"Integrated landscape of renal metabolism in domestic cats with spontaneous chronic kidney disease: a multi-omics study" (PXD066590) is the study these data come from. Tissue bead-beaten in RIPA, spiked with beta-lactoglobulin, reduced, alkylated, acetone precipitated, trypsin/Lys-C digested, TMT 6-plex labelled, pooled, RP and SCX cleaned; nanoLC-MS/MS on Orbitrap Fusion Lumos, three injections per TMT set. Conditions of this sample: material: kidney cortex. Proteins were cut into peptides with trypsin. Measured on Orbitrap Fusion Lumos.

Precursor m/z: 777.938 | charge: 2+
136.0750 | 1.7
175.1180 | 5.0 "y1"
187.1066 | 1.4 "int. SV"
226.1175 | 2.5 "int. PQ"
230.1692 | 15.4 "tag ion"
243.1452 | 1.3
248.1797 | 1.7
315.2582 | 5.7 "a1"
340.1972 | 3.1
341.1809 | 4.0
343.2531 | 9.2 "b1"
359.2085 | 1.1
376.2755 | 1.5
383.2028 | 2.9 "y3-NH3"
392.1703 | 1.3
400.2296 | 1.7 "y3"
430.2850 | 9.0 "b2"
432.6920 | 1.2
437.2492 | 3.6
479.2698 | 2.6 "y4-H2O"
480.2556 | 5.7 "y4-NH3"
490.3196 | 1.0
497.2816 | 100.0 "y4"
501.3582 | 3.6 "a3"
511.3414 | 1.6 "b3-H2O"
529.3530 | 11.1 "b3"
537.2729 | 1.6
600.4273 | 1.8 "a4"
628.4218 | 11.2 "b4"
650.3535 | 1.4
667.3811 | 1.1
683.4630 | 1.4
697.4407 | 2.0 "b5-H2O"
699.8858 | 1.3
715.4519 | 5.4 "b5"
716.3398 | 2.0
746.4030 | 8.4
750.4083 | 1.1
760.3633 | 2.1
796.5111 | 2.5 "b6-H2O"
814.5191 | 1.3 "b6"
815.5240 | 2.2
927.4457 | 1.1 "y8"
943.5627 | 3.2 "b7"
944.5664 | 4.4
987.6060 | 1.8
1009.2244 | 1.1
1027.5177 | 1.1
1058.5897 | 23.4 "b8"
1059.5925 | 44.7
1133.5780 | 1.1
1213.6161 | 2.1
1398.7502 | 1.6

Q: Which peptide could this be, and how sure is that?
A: (tmt)-LSVVSVEDPPQR
Conf.: firm

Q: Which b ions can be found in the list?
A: b1, b2, b3, b4, b5, b6, b7 and b8.

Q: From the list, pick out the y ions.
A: y1, y3, y4 and y8.